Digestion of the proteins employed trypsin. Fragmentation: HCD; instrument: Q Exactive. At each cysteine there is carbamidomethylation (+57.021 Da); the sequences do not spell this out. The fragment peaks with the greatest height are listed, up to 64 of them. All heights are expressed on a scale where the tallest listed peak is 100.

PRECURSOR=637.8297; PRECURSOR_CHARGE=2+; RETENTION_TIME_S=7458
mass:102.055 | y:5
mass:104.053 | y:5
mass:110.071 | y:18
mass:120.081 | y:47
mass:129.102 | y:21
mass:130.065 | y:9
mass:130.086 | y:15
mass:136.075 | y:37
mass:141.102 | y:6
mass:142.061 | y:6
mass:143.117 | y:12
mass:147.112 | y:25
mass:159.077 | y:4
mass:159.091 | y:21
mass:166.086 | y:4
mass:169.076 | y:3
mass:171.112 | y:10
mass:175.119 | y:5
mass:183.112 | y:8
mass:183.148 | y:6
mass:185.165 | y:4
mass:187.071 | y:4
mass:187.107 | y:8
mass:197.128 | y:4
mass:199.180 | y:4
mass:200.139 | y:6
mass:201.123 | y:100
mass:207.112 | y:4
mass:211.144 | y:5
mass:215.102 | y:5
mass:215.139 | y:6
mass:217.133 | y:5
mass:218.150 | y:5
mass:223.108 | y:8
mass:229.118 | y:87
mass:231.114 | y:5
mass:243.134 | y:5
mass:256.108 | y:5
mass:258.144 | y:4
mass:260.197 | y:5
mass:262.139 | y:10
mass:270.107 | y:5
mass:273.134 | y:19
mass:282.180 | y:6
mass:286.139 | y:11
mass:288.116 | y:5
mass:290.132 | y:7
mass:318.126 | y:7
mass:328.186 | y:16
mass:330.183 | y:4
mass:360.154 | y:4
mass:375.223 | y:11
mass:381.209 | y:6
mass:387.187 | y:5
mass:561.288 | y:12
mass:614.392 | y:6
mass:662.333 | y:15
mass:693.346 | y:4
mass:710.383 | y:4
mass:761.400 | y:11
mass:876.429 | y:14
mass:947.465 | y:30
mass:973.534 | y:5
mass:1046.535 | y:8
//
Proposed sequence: DLVADVTGELDK
Conf.: high, 99%
PTMs: none
Precursor mass error: +3.7 ppm
Matched intensity: 61%
Bonds covered: 9 of 11
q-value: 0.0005
Residues the ladder does not order: D1-L2, G8-E9
Fragment matches: 147.112 (y1), 262.139 (y2), 375.223 (y3), 561.288 (y5), 662.333 (y6), 761.400 (y7), 381.209 (y7++), 876.429 (y8), 947.465 (y9), 1046.535 (y10), 229.118 (b2), 328.186 (b3), 129.102 (y1-H2O), 130.086 (y1-NH3), 201.123 (a2), 143.117 (internal-VA-CO), 159.077 (internal-TG), 171.112 (internal-VA), 187.071 (internal-AD), 187.107 (internal-DV-CO), 215.102 (internal-DV), 215.139 (internal-EL-CO), 243.134 (internal-EL), 258.144 (internal-VTG), 270.107 (internal-TGE-H2O), 286.139 (internal-VAD), 288.116 (internal-TGE), 387.187 (internal-ADVT), 102.055 (immonium E)